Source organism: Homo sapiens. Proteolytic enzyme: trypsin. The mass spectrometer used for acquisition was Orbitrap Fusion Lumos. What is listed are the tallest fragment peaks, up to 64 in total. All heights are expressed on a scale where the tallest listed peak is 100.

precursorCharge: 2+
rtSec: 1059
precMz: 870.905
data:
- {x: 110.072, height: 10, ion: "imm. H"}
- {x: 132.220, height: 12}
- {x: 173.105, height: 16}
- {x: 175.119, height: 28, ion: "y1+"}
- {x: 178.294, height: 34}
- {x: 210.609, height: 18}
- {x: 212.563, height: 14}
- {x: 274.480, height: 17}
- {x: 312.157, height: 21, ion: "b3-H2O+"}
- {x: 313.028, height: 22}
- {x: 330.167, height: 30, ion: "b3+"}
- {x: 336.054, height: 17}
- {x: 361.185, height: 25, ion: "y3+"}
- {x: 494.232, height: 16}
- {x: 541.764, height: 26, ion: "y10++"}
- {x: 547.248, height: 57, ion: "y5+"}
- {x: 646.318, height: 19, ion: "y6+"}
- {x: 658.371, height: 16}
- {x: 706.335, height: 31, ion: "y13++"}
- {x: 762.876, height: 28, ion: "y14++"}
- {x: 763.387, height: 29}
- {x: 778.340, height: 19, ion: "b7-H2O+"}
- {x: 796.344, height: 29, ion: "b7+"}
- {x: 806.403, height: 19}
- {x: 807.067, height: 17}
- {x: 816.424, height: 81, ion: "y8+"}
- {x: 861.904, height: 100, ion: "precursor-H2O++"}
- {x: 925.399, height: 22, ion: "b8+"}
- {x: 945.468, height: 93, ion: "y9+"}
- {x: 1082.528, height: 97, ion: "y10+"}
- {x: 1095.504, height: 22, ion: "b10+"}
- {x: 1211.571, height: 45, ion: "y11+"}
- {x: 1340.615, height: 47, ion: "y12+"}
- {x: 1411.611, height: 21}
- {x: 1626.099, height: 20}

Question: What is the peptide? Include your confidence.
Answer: ESLAEEHEGLVGEGQ[Deamidated]R
Confidence: good, 95%

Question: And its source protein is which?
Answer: Cleavage and polyadenylation specificity factor subunit 1 (CPSF1, Q10570), residues 167 to 182.

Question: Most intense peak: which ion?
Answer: The signal at m/z 861.904 corresponds to precursor-H2O++, namely the whole peptide after loss of water.

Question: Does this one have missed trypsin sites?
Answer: Zero.